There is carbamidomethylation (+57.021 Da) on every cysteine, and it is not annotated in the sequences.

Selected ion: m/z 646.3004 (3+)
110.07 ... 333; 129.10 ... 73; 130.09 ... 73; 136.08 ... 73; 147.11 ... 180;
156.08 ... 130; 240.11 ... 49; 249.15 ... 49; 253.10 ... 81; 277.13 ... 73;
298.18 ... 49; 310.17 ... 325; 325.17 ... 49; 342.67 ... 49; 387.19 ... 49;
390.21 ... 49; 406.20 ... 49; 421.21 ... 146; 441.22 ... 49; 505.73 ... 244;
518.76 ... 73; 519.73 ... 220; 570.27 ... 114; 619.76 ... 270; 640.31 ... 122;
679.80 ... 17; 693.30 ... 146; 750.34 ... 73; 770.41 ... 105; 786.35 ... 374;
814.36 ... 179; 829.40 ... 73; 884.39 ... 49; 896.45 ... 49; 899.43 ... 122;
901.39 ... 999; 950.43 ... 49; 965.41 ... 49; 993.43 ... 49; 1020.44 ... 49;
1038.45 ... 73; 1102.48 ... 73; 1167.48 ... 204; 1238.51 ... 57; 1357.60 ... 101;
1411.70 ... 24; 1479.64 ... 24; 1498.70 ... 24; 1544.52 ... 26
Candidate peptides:
  HRFETDDHEAFIEYK	99%
Mods: none; Calculated mass: 1935.8751 Da; Precursor mass error: +2.2 ppm; Explained intensity: 68%; Measured neutral mass: 1935.879 Da; Order not fixed by the main ion series: H1-E4, T5-D6
Labelled peaks:
129.10 → y(1)-H2O
130.09 → y(1)-NH3
136.08 → immonium Y
147.11 → y(1)
277.13 → b(4)-NH3++
310.17 → y(2)
406.20 → internal-IEY
421.21 → y(3)-H2O
441.22 → y(7)-H2O++
518.76 → y(8)++
519.73 → b(8)++
570.27 → b(4)
619.76 → b(10)++
640.31 → p-H2O+++
693.30 → b(11)++
770.41 → y(6)
786.35 → b(6)
814.36 → b(13)++
901.39 → b(7)
1020.44 → b(8)-H2O
1038.45 → b(8)
1167.48 → b(9)
1238.51 → b(10)
1479.64 → y(12)-NH3
1498.70 → b(12)

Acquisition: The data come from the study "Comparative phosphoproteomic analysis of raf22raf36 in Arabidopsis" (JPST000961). The sample originates from Arabidopsis thaliana. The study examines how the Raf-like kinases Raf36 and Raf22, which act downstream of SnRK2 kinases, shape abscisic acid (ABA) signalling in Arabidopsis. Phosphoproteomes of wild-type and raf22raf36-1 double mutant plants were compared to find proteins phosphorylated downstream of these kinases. Proteolytic enzyme: trypsin. Mass spectrometer: TripleTOF 5600.